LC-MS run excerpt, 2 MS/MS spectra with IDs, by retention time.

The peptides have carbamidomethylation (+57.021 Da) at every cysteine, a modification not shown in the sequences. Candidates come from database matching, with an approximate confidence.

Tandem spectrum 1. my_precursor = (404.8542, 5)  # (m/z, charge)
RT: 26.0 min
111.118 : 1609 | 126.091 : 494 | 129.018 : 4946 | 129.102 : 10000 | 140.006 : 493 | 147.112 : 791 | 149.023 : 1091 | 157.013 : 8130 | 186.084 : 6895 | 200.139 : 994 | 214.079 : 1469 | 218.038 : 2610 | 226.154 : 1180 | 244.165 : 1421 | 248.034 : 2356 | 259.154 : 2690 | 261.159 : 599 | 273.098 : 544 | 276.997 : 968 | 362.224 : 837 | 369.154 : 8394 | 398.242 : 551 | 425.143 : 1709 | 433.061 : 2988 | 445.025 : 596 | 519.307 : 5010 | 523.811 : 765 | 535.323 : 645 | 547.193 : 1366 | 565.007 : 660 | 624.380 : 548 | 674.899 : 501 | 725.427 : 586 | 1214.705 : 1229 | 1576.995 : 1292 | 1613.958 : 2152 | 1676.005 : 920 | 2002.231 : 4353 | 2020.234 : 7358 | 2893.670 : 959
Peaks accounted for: {"y1+": 147.112, "y2+": 244.165, "y11++": 535.323, "y18+++": 565.007, "b2+": 200.139, "b7+": 624.380, "y1-H2O+": 129.102, "y2-H2O+": 226.154, "y4-H2O+": 398.242, "precursor+": 2020.234}
Likeliest peptide: AKKPAGAAKKPKKATGAATPK (90%)
Measured neutral mass: 2019.235 Da

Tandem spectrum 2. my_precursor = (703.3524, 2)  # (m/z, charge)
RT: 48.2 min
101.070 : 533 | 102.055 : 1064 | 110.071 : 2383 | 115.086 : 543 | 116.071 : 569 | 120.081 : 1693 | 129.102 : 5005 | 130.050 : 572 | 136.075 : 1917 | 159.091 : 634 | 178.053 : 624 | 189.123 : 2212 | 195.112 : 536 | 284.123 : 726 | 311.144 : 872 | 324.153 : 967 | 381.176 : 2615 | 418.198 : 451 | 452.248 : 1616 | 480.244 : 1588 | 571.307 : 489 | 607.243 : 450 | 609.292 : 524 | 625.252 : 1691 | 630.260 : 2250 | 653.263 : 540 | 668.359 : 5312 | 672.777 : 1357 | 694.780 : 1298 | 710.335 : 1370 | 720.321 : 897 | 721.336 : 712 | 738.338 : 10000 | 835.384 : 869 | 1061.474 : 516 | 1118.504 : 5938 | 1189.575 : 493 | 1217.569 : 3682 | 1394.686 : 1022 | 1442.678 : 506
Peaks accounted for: {"y2+": 189.123, "y6+": 571.307, "y7+": 668.359, "b6+": 625.252, "b7+": 738.338, "b8+": 835.384, "b8++": 418.198, "b10+": 1061.474, "b11+": 1118.504, "b12+": 1217.569, "b12++": 609.292, "b6-H2O+": 607.243, "b7-H2O+": 720.321, "a12+": 1189.575, "int(PP)": 195.112, "int(PEG)": 284.123, "int(PPE)": 324.153, "int(PPEG)": 381.176, "int(PPEGV)": 480.244, "Imm-E": 102.055, "Imm-H": 110.071}
Likeliest peptide: HDVGSELPPEGVLG (90%)
Measured neutral mass: 1404.690 Da

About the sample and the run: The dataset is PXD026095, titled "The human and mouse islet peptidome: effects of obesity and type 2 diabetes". The study covers Homo sapiens and Mus musculus. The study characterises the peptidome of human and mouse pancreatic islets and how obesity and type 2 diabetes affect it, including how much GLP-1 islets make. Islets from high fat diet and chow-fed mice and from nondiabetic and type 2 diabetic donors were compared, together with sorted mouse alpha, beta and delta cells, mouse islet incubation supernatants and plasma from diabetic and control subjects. No protease step here; the peptides were measured undigested. Acquisition instrument: Q Exactive.